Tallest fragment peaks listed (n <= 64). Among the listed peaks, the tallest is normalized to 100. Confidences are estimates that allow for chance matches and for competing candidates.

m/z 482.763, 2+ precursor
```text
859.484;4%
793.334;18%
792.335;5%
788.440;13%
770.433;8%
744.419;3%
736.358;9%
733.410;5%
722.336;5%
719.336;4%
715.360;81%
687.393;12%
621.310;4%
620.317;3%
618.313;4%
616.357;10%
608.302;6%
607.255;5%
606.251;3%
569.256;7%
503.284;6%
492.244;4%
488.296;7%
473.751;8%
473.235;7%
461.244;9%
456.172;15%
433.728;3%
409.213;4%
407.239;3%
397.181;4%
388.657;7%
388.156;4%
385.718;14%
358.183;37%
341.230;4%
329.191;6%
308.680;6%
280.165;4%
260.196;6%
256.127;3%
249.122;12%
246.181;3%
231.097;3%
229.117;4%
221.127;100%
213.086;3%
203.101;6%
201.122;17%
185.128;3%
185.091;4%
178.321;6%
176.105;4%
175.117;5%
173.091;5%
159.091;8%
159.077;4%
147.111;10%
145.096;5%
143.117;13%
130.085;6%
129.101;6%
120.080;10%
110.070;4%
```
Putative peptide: RAIFQATAS - strong, 95%
Mods: none
Monoisotopic mass: 963.5138 Da
Explained intensity: 15%
Backbone bonds with an ion: 6 of 8
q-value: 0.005
Termini: one end was not made by the enzyme
Order taken from the database: R1-I3
Peak assignments:
Imm-F: 120.08
y2-H2O: 159.08
b5++: 308.68
b3: 341.23
b7-H2O++: 385.72
b4: 488.30
b5: 616.36
b6: 687.39
b7-H2O: 770.43
b7: 788.44
b8: 859.48

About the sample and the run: Organisms in this study: Yarrowia lipolytica and Rhodotorula toruloides. The sample: strain: IFO0880; material: cells; method: label-free data-dependent acquisition, Orbitrap Fusion Lumos. Cleaved with trypsin. Precursor fragmentation: HCD.